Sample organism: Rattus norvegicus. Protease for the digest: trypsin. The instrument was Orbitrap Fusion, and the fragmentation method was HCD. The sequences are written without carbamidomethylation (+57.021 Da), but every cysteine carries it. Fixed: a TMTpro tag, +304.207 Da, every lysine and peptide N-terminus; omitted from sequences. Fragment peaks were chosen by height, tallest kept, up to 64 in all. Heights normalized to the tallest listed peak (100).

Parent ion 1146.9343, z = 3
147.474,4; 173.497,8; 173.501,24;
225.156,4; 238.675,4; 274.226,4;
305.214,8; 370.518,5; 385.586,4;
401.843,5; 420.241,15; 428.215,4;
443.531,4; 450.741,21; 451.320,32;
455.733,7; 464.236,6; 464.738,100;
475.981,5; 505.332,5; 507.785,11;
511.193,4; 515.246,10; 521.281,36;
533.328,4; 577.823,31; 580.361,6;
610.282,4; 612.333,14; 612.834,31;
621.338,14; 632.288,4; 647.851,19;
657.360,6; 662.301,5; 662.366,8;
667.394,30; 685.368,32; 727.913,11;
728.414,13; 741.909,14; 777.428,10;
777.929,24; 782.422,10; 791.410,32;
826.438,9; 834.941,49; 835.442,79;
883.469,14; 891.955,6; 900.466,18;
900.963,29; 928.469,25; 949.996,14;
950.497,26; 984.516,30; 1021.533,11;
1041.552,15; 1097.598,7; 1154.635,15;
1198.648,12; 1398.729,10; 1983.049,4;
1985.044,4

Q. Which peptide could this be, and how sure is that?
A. DLEEHIISAGLADMVAAAETITTDSEK 99%

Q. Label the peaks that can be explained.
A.
* 305.214 = intact tag
* 420.241 = b1
* 451.320 = y1
* 455.733 = b5-H2O++
* 464.738 = b5++
* 505.332 = a2
* 521.281 = b6++
* 533.328 = b2
* 577.823 = b7++
* 580.361 = y2
* 612.333 = b8-H2O++
* 621.338 = b8++
* 647.851 = b9-H2O++
* 662.366 = b3
* 667.394 = y3
* 685.368 = b10++
* 741.909 = b11++
* 777.428 = b12++
* 782.422 = y4
* 791.410 = b4
* 834.941 = b13++
* 835.442 = b13++ isotope
* 883.469 = y5
* 900.466 = b14++
* 900.963 = b14++ isotope
* 928.469 = b5
* 949.996 = b15++
* 950.497 = b15++ isotope
* 984.516 = y6
* 1041.552 = b6
* 1097.598 = y7
* 1154.635 = b7
* 1198.648 = y8
* 1398.729 = y10

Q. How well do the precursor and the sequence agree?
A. The calculated m/z is 1146.9317, so the error is +2.3 ppm.

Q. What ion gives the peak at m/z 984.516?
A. Ion y6 is the peak at m/z 984.516: the last 6 residues (TTDSEK), charge 1+.

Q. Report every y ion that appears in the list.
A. y1, y2, y3, y4, y5, y6, y7, y8 and y10.

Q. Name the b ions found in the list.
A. b1, b2, b3, b4, b5, b6, b7, b8, b10, b11, b12, b13, b14 and b15.